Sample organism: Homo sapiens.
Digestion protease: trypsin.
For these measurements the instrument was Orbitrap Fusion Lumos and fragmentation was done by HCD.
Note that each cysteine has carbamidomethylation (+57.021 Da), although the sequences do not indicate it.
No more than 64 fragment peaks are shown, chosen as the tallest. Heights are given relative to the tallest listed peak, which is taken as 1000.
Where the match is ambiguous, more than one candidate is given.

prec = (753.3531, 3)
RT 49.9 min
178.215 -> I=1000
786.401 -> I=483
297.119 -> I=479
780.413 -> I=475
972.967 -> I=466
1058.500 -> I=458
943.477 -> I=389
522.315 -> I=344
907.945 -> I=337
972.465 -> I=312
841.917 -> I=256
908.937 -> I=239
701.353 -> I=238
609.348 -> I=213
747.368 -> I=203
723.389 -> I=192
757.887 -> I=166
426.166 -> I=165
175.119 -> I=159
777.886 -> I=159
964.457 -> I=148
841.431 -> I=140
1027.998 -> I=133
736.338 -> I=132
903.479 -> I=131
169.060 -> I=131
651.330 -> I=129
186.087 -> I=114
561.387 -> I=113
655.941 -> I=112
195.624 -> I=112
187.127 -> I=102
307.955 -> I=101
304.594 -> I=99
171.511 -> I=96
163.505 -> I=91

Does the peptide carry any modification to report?
Yes, this peptide has a diglycine remnant of ubiquitin on K10.

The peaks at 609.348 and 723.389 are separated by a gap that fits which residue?
Gap 114.041: asparagine (N), residue mass 114.043.

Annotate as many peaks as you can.
y1: 175.119
y4: 522.315
y5: 609.348
y6: 723.389
y7: 780.413
y8: 943.477
y9: 1058.500
y11 2+: 701.353
y12 2+: 757.887
y13 2+: 786.401
y15 2+: 907.945
y16 2+: 972.465
y13-NH3 2+: 777.886
y14-H2O 2+: 841.431
y14-NH3 2+: 841.917
b2-H2O: 169.060
b3-H2O: 297.119
b4-H2O: 426.166
internal GQ: 186.087
y16 2+ 13C: 972.967

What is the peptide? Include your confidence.
EGQEDQGLTK[GG]DYGNSPLHR
Confidence: 0.99
Also possible: none found

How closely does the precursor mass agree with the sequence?
Since the calculated m/z is 753.3526, the error works out to +0.7 ppm.